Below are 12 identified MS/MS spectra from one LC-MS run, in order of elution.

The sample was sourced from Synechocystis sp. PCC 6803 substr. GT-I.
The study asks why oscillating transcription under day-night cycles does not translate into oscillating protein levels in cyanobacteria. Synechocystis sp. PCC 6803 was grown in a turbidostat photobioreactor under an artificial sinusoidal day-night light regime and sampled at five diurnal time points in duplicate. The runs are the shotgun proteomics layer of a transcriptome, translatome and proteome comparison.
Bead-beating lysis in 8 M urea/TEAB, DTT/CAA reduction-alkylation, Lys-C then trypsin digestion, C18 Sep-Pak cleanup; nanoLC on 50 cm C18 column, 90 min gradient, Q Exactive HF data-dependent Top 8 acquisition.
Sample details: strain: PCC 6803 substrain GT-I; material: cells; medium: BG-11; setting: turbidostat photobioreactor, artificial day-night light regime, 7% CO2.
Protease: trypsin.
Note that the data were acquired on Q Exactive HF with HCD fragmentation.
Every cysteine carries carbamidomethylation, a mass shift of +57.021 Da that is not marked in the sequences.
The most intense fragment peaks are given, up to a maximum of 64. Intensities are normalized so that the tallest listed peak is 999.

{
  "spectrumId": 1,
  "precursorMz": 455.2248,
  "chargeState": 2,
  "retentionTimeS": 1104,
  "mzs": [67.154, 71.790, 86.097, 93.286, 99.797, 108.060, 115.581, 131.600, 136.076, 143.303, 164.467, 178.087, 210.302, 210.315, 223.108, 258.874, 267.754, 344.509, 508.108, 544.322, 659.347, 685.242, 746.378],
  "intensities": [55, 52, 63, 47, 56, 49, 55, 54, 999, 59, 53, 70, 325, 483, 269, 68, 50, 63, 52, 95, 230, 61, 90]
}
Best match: YSDQQIR
Confidence in the match: strong
Formula: C38H60N12O14 | Monoisotopic mass: 908.4352 Da | Organism: Synechocystis sp. | Residues the ladder does not order: Q4-R7
Peaks accounted for:
86.097: immonium L/I
136.076: immonium Y
223.108: a2
544.322: y4
659.347: y5
746.378: y6

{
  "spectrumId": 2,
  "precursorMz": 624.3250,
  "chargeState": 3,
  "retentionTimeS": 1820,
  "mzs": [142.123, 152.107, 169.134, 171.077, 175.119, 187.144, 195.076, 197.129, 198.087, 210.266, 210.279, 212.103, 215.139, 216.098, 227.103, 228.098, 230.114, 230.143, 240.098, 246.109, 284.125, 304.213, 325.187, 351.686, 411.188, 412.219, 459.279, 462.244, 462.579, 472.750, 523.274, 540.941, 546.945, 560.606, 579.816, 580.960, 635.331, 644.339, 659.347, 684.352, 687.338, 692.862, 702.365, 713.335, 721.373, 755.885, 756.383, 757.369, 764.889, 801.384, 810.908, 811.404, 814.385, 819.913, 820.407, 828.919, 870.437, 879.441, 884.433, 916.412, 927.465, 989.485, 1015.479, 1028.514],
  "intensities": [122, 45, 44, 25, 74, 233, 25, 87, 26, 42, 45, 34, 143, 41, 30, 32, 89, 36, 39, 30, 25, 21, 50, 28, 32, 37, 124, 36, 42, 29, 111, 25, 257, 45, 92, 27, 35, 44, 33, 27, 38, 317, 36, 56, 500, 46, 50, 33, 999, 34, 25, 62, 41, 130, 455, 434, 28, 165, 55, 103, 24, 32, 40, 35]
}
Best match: LTQSGPELTIEAGDQRR
Confidence in the match: very strong
Formula: C77H131N25O29 | Monoisotopic mass: 1869.9545 Da | Organism: Synechocystis sp. | Residues the ladder does not order: I10-E11, A12-D14, Q15-R16
Peaks accounted for:
175.119: y1
187.144: a2
197.129: b2-H2O
198.087: internal QS-H2O
212.103: internal TQ-H2O
215.139: b2
216.098: internal QS
227.103: internal PE
230.114: internal TQ
230.143: y3++
284.125: internal GPE
325.187: b3-H2O
351.686: y6++
412.219: b4-H2O
459.279: y3
472.750: y8++
523.274: y9++
579.816: y10++
635.331: y11-H2O++
644.339: y11++
684.352: y6-H2O
692.862: y12++
702.365: y6
721.373: y13++
755.885: y14-H2O++
756.383: y14-NH3++
764.889: y14++
814.385: y7-NH3
819.913: y15-H2O++
820.407: y15-NH3++
828.919: y15++
870.437: y16-H2O++
879.441: y16++
1028.514: y9-NH3

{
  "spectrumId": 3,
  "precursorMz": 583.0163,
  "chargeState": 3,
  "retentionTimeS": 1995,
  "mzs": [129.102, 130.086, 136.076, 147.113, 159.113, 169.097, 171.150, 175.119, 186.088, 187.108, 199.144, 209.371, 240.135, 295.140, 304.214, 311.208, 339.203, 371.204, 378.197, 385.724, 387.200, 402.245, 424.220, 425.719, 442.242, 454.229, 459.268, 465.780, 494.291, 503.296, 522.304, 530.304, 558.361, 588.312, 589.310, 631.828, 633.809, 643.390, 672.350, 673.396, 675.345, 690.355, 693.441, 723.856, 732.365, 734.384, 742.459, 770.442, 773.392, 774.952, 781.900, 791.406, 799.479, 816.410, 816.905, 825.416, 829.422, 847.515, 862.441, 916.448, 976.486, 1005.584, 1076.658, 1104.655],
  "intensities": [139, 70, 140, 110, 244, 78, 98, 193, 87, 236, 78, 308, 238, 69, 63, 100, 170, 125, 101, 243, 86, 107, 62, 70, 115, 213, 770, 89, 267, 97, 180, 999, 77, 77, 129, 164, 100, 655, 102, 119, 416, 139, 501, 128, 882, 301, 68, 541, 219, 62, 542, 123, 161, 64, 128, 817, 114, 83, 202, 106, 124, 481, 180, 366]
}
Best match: VVVRPAAPGTGVIAGGAVR
Confidence in the match: very strong
Formula: C77H135N25O21 | Monoisotopic mass: 1746.0264 Da | Organism: Synechocystis sp. | Residues the ladder does not order: V3-A7, P8-G9, G16-V18
Peaks accounted for:
171.150: a2
175.119: y1
186.088: internal AGG
199.144: b2
240.135: internal PAA
402.245: y4
442.242: y5-NH3
459.268: y5
465.780: b10-H2O++
494.291: b11-H2O++
503.296: b11++
530.304: y6
643.390: y7
673.396: b15++
693.441: b7
742.459: y8
774.952: y17++
799.479: y9
847.515: b9
1005.584: b11
1076.658: a12
1104.655: b12

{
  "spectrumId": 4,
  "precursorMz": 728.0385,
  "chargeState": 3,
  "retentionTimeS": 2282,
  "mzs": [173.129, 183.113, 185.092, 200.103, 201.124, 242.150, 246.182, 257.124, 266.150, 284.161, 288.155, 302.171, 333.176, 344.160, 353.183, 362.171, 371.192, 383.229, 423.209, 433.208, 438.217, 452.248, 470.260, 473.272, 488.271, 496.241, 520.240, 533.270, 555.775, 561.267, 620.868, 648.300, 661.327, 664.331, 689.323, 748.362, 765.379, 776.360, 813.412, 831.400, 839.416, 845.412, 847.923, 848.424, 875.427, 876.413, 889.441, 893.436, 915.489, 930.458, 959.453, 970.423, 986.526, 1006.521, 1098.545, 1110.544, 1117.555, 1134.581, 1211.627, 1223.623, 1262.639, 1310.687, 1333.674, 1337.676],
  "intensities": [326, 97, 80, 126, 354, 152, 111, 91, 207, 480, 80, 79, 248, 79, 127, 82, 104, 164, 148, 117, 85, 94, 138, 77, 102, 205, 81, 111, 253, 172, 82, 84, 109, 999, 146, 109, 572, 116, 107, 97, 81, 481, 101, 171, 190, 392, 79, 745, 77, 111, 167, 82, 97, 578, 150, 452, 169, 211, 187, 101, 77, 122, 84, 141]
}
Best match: VTTVSPTYAQQIQTPAYGEK
Confidence in the match: very strong
Formula: C97H152N24O33 | Monoisotopic mass: 2181.0954 Da | Organism: Synechocystis sp. | Residues the ladder does not order: V1-T2, V4-S5, P6-Y8, P15-A16, G18-K20
Peaks accounted for:
173.129: a2
183.113: b2-H2O
185.092: internal SP
200.103: internal AQ
201.124: b2
242.150: internal QI
257.124: internal QQ
284.161: b3-H2O
288.155: internal TVS
302.171: b3
333.176: y3
344.160: internal PTY-H2O
362.171: internal PTY
383.229: b4-H2O
433.208: internal PTYA
438.217: y8-H2O++
470.260: b5-H2O
488.271: b5
496.241: y4
561.267: internal PTYAQ
664.331: y6
689.323: internal PTYAQQ
765.379: y7
839.416: y15-NH3++
847.923: y15++
848.424: y15++ 13C
875.427: y8-H2O
876.413: y8-NH3
893.436: y8
1006.521: y9
1117.555: y10-NH3
1134.581: y10
1262.639: y11
1333.674: y12

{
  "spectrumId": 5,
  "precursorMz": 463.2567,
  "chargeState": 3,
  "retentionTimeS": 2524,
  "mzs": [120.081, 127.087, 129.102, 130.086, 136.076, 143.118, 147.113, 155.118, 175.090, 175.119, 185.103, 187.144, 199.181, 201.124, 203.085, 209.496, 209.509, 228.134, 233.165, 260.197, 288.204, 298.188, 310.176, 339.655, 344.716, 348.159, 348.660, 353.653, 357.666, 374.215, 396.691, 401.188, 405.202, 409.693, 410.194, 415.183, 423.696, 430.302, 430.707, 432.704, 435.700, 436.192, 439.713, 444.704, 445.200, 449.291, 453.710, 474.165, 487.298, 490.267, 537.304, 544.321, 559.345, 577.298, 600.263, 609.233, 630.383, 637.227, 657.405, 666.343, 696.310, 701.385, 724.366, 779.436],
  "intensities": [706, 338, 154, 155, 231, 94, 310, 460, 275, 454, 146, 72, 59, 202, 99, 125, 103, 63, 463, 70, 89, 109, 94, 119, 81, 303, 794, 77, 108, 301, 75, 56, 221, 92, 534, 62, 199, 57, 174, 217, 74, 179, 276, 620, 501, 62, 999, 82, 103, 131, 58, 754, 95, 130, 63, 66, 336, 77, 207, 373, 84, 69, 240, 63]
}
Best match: VQDTSSLLGIAQR
Confidence in the match: strong
Formula: C58H102N18O21 | Monoisotopic mass: 1386.7467 Da | Organism: Synechocystis sp. | Residues the ladder does not order: V1-Q2, D3-L7, A11-Q12
Peaks accounted for:
175.119: y1
228.134: b2
374.215: y3
487.298: y4
544.321: y5
600.263: b6-H2O
657.405: y6

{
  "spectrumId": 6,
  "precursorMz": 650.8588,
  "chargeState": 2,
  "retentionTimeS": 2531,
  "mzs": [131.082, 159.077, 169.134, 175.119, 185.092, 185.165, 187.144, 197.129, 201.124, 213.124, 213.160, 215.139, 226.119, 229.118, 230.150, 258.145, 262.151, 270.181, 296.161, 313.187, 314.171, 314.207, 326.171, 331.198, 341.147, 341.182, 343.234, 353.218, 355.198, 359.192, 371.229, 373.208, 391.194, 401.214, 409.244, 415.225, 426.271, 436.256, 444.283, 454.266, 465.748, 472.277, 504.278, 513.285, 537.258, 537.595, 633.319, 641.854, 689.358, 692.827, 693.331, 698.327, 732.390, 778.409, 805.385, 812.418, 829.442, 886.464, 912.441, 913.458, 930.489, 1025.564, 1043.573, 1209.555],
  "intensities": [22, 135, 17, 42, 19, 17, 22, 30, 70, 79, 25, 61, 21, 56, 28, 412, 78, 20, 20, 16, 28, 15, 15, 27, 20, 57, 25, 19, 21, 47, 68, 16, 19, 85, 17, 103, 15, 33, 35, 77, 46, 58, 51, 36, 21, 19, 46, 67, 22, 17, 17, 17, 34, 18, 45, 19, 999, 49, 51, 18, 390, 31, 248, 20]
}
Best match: TGVLTPVELESR
Confidence in the match: very strong
Formula: C56H97N15O20 | Monoisotopic mass: 1299.7034 Da | Organism: Synechocystis sp. | Residues the ladder does not order: T1-G2
Peaks accounted for:
131.082: a2
159.077: b2
169.134: internal PV-CO
175.119: y1
185.165: internal VL-CO
187.144: internal LT-CO
197.129: internal PV
201.124: internal VE-CO
213.160: internal VL
215.139: internal LT
229.118: internal VE
230.150: a3
258.145: b3
262.151: y2
270.181: internal GVL
314.207: internal VLT
326.171: internal PVE
343.234: a4
353.218: b4-H2O
371.229: b4
391.194: y3
415.225: y7++
444.283: a5
454.266: b5-H2O
465.748: y8++
472.277: b5
504.278: y4
513.285: y9-H2O++
633.319: y5
641.854: precursor-H2O++
732.390: y6
812.418: y7-NH3
829.442: y7
913.458: y8-NH3
930.489: y8
1025.564: y9-H2O
1043.573: y9

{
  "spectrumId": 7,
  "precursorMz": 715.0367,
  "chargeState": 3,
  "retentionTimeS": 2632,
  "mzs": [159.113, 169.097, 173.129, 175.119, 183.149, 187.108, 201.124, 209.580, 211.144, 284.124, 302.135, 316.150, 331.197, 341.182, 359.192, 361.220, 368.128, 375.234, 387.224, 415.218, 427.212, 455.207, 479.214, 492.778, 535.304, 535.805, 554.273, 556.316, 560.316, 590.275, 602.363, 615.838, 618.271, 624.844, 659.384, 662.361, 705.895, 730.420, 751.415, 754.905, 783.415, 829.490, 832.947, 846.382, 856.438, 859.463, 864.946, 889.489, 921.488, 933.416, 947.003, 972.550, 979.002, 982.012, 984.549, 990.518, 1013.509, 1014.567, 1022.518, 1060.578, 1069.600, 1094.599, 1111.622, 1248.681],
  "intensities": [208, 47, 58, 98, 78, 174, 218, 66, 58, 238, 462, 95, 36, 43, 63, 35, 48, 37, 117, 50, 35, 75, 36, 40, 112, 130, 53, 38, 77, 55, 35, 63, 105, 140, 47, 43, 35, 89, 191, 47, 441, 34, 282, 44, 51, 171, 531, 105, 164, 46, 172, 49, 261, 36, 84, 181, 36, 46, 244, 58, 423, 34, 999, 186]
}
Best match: VSDLYGM[+15.9949]IHPNALNNLTVR
Confidence in the match: very strong
Formula: C93H151N27O29S | Monoisotopic mass: 2142.0892 Da | Organism: Synechocystis sp. | Residues the ladder does not order: M7-I8, N11-A12, L13-N14, N15-L16, T17-V18
Peaks accounted for:
159.113: a2
169.097: b2-H2O
173.129: internal TV-CO
175.119: y1
187.108: b2
201.124: internal TV
284.124: b3-H2O
302.135: b3
316.150: internal SDL
368.128: internal YGM[+15.9949]
375.234: y3
387.224: a4
415.218: b4
455.207: internal GM[+15.9949]IH
479.214: internal SDLY
556.316: y10++
602.363: y5
615.838: y11-H2O++
624.844: y11++
751.415: y14-CH4SO++
754.905: y13++
783.415: y14++
829.490: y7
832.947: y15-CH4SO++
856.438: y15-NH3++
864.946: y15++
889.489: y16-CH4SO++
921.488: y16++
947.003: y17-CH4SO++
979.002: y17++
990.518: y18-CH4SO++
1013.509: y18-H2O++
1014.567: y9
1022.518: y18++
1094.599: y10-NH3
1111.622: y10
1248.681: y11

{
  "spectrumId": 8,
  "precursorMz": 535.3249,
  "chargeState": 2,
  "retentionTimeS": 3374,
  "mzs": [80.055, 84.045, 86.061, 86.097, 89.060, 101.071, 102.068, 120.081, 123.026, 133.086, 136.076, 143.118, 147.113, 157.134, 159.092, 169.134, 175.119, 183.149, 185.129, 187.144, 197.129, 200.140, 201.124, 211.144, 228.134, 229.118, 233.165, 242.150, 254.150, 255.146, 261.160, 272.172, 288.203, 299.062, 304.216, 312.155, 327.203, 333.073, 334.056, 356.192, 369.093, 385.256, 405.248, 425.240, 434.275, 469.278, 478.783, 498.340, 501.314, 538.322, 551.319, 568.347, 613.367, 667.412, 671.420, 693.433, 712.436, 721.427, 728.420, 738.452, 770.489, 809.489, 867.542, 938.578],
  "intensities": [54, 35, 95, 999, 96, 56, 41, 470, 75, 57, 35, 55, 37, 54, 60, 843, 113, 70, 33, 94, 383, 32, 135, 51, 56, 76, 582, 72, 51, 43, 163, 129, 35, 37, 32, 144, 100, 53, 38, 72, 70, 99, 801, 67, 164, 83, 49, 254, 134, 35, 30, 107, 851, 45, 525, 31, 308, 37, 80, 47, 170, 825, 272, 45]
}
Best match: IFPVDIIPR
Confidence in the match: very strong
Formula: C52H84N12O12 | Monoisotopic mass: 1068.6332 Da | Organism: Synechocystis sp. | Residues the ladder does not order: none
Peaks accounted for:
86.097: immonium L/I
120.081: immonium F
169.134: internal PV-CO
175.119: y1
183.149: internal IP-CO
197.129: internal PV
201.124: internal DI-CO
211.144: internal IP
229.118: internal DI
233.165: a2
255.146: y2-NH3
261.160: b2
272.172: y2
312.155: internal PVD
385.256: y3
405.248: y7++
425.240: internal PVDI
478.783: y8++
498.340: y4
538.322: internal PVDII
613.367: y5
712.436: y6
809.489: y7

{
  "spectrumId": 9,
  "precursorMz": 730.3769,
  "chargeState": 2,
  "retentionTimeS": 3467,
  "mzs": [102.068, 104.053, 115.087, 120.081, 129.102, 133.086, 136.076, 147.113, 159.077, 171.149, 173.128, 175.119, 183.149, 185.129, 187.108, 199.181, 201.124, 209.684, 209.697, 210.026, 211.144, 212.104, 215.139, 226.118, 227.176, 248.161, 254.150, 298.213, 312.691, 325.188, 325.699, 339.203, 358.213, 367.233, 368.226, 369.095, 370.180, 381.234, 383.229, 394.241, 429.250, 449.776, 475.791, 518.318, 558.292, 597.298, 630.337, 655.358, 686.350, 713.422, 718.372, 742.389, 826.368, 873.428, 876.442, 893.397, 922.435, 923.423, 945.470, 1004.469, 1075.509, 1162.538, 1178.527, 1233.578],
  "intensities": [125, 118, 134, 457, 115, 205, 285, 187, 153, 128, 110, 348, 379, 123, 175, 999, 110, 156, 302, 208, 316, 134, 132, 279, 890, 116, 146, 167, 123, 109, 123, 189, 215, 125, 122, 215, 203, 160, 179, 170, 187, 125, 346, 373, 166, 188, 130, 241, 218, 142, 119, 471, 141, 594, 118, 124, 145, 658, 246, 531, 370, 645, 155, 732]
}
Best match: LLASAMMSGYFLR
Confidence in the match: very strong
Formula: C66H106N16O17S2 | Monoisotopic mass: 1458.7363 Da | Organism: Synechocystis sp. | Residues the ladder does not order: G9-L12
Peaks accounted for:
104.053: immonium M
120.081: immonium F
136.076: immonium Y
159.077: internal AS
175.119: y1
185.129: internal LA
199.181: a2
227.176: b2
298.213: b3
367.233: b4-H2O
655.358: y5
742.389: y6
873.428: y7
1004.469: y8
1075.509: y9
1162.538: y10
1233.578: y11

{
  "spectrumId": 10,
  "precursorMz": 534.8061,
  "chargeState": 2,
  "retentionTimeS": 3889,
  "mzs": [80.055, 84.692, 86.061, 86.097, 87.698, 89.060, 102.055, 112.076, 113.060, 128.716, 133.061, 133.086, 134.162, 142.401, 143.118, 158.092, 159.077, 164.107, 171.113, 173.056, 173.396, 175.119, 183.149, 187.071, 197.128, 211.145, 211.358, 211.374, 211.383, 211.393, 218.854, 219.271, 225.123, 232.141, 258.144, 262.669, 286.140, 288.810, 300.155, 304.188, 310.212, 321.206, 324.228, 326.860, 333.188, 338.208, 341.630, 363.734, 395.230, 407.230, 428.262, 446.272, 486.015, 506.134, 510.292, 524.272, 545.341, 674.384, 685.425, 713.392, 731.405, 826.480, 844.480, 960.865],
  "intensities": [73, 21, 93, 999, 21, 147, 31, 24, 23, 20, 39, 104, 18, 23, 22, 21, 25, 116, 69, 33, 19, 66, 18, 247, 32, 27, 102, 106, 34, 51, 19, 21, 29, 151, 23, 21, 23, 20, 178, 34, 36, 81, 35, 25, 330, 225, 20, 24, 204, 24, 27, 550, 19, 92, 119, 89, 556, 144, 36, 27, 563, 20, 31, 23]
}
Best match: [-17.0265]-QLLGEVLTGR
Confidence in the match: very strong
Formula: C47H81N13O15 | Monoisotopic mass: 1067.5975 Da | Organism: Synechocystis sp. | Residues the ladder does not order: Q1-L2
Peaks accounted for:
86.097: immonium L/I
102.055: immonium E
143.118: internal LG-CO
158.092: y1-NH3
159.077: internal TG
171.113: internal LG
175.119: y1
187.071: internal GE
197.128: a2
225.123: b2
232.141: y2
286.140: internal GEV
300.155: internal LGE
310.212: a3
333.188: y3
338.208: b3
395.230: b4
428.262: y4-H2O
446.272: y4
524.272: b5
545.341: y5
674.384: y6
713.392: y7-H2O
731.405: y7
826.480: y8-H2O

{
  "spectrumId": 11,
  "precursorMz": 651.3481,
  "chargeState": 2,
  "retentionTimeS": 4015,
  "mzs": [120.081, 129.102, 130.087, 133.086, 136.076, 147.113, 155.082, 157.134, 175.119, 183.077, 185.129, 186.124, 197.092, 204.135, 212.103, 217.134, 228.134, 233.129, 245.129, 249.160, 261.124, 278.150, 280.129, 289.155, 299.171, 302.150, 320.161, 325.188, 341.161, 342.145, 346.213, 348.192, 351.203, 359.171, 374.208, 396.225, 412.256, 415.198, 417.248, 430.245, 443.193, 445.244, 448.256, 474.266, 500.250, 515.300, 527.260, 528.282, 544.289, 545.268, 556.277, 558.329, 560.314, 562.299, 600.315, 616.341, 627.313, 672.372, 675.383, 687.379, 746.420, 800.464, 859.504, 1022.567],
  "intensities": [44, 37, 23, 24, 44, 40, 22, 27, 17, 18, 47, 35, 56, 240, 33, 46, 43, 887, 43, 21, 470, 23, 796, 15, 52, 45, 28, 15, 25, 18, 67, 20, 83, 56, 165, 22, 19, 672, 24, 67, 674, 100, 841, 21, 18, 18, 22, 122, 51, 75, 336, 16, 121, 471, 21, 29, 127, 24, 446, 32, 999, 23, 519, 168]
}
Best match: [-17.0265]-QAPYLAINPFGK
Confidence in the match: very strong
Formula: C63H92N14O16 | Monoisotopic mass: 1300.6816 Da | Organism: Synechocystis sp. | Residues the ladder does not order: Q1-A2
Peaks accounted for:
120.081: immonium F
129.102: y1-H2O
130.087: y1-NH3
136.076: immonium Y
147.113: y1
155.082: a2
157.134: internal LA-CO
183.077: b2
185.129: internal LA
186.124: y2-H2O
204.135: y2
212.103: internal NP
217.134: internal PF-CO
228.134: internal IN
233.129: internal PY-CO
245.129: internal PF
261.124: internal PY
280.129: b3
299.171: internal AIN
302.150: internal PFG
325.188: internal INP
348.192: internal YLA
351.203: y3
359.171: internal NPF
374.208: internal PYL
396.225: internal AINP
412.256: internal LAIN
415.198: a4
430.245: y4-H2O
443.193: b4
445.244: internal APYL
448.256: y4
528.282: a5
545.268: y5-NH3
556.277: b5
558.329: internal PYLAI
560.314: y10++
562.299: y5
627.313: b6
672.372: internal PYLAIN
675.383: y6
746.420: y7
859.504: y8
1022.567: y9

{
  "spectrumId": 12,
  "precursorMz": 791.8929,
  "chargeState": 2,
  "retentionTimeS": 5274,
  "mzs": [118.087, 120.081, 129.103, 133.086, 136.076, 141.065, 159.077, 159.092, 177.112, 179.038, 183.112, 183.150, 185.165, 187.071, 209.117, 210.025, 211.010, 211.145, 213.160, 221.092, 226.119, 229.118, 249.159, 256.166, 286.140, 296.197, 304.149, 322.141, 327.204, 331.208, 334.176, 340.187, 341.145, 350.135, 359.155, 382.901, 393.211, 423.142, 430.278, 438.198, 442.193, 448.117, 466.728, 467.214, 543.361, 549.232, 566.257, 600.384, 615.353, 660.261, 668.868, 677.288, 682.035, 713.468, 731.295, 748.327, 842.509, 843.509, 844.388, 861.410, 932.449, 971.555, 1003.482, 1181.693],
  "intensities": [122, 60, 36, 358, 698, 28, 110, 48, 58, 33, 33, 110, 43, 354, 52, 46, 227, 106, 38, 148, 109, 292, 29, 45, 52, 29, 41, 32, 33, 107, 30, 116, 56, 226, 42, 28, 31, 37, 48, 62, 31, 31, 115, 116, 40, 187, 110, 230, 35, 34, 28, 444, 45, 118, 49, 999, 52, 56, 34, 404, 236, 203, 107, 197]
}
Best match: [-17.0265]-QPDPQQAIAALYGEV
Confidence in the match: very strong
Formula: C71H107N17O24 | Monoisotopic mass: 1581.7675 Da | Organism: Synechocystis sp. | Residues the ladder does not order: Q1-Q5, G13-E14
Peaks accounted for:
118.087: y1
136.076: immonium Y
159.077: internal GE-CO
187.071: internal GE
221.092: internal YG
226.119: internal PQ
229.118: y2-H2O
256.166: internal AIA
286.140: y3-H2O
304.149: y3
327.204: internal AIAA
334.176: internal LYG
341.145: internal DPQ
350.135: internal YGE
438.198: internal PDPQ
467.214: y4
549.232: b5
566.257: internal PDPQQ
660.261: b6-NH3
677.288: b6
731.295: b7-NH3
748.327: b7
844.388: b8-NH3
861.410: b8
932.449: b9
1003.482: b10